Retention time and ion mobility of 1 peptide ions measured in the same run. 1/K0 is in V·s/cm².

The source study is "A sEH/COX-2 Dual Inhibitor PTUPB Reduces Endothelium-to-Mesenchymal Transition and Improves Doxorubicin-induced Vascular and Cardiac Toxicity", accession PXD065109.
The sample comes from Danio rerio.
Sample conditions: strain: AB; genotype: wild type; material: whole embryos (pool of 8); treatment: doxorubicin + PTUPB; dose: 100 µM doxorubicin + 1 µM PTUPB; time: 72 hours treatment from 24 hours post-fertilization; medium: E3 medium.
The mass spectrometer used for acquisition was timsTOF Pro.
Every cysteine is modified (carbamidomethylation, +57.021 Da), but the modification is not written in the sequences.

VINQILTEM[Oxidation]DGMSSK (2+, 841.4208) RT 60.7 min; 1/K0 = 1.035